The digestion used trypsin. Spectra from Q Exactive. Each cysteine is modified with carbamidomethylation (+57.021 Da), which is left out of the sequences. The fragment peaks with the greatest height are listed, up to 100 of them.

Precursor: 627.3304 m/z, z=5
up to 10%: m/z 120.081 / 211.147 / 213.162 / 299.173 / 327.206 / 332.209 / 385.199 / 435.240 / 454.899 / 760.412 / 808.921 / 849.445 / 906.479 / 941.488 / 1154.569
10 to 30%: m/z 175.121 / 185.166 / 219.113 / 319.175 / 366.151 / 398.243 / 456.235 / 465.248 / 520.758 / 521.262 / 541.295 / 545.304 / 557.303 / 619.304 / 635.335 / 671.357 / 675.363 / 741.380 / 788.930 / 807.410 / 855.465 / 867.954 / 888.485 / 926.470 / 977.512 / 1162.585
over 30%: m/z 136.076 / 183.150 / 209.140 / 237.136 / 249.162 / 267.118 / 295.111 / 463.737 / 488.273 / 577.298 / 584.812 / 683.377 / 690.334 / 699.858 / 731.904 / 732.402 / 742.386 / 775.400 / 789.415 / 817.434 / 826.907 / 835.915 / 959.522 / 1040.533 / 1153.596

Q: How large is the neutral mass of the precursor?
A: Neutral mass: 3131.616 Da; formula: (m/z − 1.00728) × 5.

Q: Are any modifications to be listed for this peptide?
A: No.

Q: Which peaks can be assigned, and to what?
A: 136.08: Imm-Y, 175.12: y1+, 183.15: int(PL-CO), 185.17: int(VL-CO), 209.14: a2+, 211.15: int(PL), 213.16: int(VL), 237.14: b2+, 319.18: y3+, 327.21: int(VIN), 332.21: b3-H2O+, 385.20: y10+++, 456.24: y4+, 463.74: y8++, 465.25: b4+, 488.27: y13+++, 520.76: y9++, 521.26: y9++ isotope, 541.30: b9++, 577.30: y10++, 584.81: b10++, 619.30: y5+, 635.34: b11++, 683.38: y12++, 690.33: y6+, 699.86: b12++, 731.90: y13++, 732.40: y13++ isotope, 741.38: b13-H2O++, 760.41: y14++, 788.93: y15++, 789.42: y7+, 807.41: b15++, 808.92: y16-NH3++, 817.43: y16++, 826.91: b16-H2O++, 835.92: b16++, 867.95: y17++, 926.47: y8+, 1153.60: y10+

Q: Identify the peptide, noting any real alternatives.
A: HVLDSLRPYSTETGGGPLVINHVAYHSGR [0.99]